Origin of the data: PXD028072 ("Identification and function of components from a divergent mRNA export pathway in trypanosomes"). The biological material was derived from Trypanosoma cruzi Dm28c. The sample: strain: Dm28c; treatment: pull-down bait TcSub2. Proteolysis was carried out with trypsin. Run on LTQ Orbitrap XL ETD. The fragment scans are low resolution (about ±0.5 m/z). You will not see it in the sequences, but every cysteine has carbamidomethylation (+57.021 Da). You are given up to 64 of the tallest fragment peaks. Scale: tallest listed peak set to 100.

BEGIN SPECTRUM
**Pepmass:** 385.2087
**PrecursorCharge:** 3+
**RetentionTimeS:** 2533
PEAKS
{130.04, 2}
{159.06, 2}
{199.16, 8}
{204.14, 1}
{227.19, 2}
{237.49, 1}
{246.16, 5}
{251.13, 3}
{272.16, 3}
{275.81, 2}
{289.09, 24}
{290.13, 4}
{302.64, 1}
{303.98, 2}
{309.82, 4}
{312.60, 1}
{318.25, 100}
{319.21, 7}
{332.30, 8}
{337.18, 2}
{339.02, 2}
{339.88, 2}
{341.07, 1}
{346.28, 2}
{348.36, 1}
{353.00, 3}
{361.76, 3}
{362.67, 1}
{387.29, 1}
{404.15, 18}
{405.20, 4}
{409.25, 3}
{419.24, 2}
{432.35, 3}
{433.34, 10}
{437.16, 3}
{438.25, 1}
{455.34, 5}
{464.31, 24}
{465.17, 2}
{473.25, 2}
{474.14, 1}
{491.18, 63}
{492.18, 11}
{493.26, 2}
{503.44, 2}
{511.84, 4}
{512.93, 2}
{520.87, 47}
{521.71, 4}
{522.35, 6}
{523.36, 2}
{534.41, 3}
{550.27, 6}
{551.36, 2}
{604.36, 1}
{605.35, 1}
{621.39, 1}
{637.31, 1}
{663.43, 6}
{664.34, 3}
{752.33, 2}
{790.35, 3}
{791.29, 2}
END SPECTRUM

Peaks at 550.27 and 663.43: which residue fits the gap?
The two peaks differ by 113.16; this matches leucine or isoleucine (L/I), residue mass 113.08.

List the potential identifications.
LLHWISDNR 0.99

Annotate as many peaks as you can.
W immonium 159.06, a2 199.16, b2 227.19, y4^2 246.16, y2-NH3 272.16, y2 289.09, b5^2 332.30, y3 404.15, y3+i 405.20, b7^2 433.34, y7^2 464.31, y4 491.18, y4+i 492.18, y8^2 520.87, b4 550.27, b4+i 551.36, b5 663.43, b5+i 664.34, y6 790.35, y6+i 791.29

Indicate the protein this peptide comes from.
Uncharacterized protein (TCDM_06825, V5BFQ6), residues 197 to 205.